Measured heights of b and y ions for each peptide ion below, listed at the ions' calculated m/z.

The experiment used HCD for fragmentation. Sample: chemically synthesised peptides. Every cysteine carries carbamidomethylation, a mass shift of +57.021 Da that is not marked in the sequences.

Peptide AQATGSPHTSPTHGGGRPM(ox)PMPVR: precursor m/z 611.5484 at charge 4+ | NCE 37
mz:175.119 ab:36 <y1>
mz:200.103 ab:100 <b2>
mz:271.140 ab:22 <b3>
mz:371.240 ab:7 <y3>
mz:436.553 ab:7 <y12^3+>
mz:502.587 ab:10 <y14^3+>
mz:531.598 ab:6 <y15^3+>
mz:557.286 ab:7 <y10^2+>
mz:585.797 ab:27 <y11^2+>
mz:610.967 ab:15 <y17^3+>
mz:643.317 ab:35 <y18^3+>
mz:654.327 ab:13 <y12^2+>
mz:672.328 ab:7 <y19^3+>
mz:691.335 ab:8 <y20^3+>
mz:704.850 ab:8 <y13^2+>
mz:725.018 ab:20 <y21^3+>
mz:748.697 ab:15 <y22^3+>
mz:753.377 ab:44 <y14^2+>
mz:796.893 ab:40 <y15^2+>
mz:843.422 ab:5 <y7>
mz:847.417 ab:50 <y16^2+>
mz:915.946 ab:18 <y17^2+>
mz:964.473 ab:12 <y18^2+>

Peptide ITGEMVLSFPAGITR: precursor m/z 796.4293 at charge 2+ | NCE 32
mz:175.119 ab:6 <y1>
mz:215.139 ab:14 <b2>
mz:272.160 ab:3 <b3>
mz:276.167 ab:6 <y2>
mz:389.251 ab:1 <y3>
mz:401.203 ab:14 <b4>
mz:446.272 ab:3 <y4>
mz:517.309 ab:2 <y5>
mz:532.244 ab:8 <b5>
mz:596.331 ab:2 <y11^2+>
mz:614.362 ab:51 <y6>
mz:631.312 ab:12 <b6>
mz:744.396 ab:3 <b7>
mz:761.430 ab:33 <y7>
mz:831.428 ab:2 <b8>
mz:848.462 ab:86 <y8>
mz:961.547 ab:100 <y9>
mz:1060.615 ab:52 <y10>
mz:1191.655 ab:30 <y11>
mz:1320.698 ab:2 <y12>
mz:1377.719 ab:16 <y13>
mz:1478.767 ab:3 <y14>

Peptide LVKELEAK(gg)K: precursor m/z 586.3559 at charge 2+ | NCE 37
mz:147.113 ab:13 <y1>
mz:213.160 ab:13 <b2>
mz:389.251 ab:43 <y2>
mz:460.288 ab:43 <y3>
mz:470.297 ab:24 <b4>
mz:480.280 ab:70 <y7^2+>
mz:529.814 ab:10 <y8^2+>
mz:583.381 ab:4 <b5>
mz:589.330 ab:39 <y4>
mz:702.414 ab:74 <y5>
mz:712.424 ab:3 <b6>
mz:831.457 ab:100 <y6>
mz:959.552 ab:81 <y7>
mz:1025.599 ab:2 <b8>
mz:1058.620 ab:7 <y8>

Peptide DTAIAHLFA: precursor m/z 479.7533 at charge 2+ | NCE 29
mz:217.082 ab:86 <b2>
mz:237.123 ab:25 <y2>
mz:288.119 ab:30 <b3>
mz:305.153 ab:2 <b6^2+>
mz:336.197 ab:5 <y6^2+>
mz:350.207 ab:3 <y3>
mz:361.695 ab:2 <b7^2+>
mz:371.716 ab:5 <y7^2+>
mz:401.203 ab:8 <b4>
mz:422.240 ab:3 <y8^2+>
mz:472.240 ab:3 <b5>
mz:487.266 ab:31 <y4>
mz:558.303 ab:71 <y5>
mz:609.299 ab:18 <b6>
mz:671.388 ab:60 <y6>
mz:722.383 ab:32 <b7>
mz:742.425 ab:100 <y7>
mz:869.452 ab:8 <b8>

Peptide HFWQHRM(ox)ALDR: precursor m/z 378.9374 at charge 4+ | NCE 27
mz:175.119 ab:98 <y1>
mz:285.135 ab:78 <b2>
mz:290.146 ab:98 <y2>
mz:298.149 ab:41 <b6^3+>
mz:305.492 ab:20 <y7^3+>
mz:347.161 ab:22 <b7^3+>
mz:368.669 ab:10 <b5^2+>
mz:370.840 ab:17 <b8^3+>
mz:389.205 ab:63 <y6^2+>
mz:403.230 ab:46 <y3>
mz:410.205 ab:15 <y9^3+>
mz:446.720 ab:17 <b6^2+>
mz:457.735 ab:100 <y7^2+>
mz:459.228 ab:46 <y10^3+>
mz:471.214 ab:37 <b3>
mz:474.267 ab:51 <y4>
mz:520.238 ab:5 <b7^2+>
mz:521.764 ab:32 <y8^2+>
mz:555.756 ab:15 <b8^2+>
mz:599.273 ab:27 <b4>
mz:614.804 ab:15 <y9^2+>
mz:621.302 ab:5 <y5>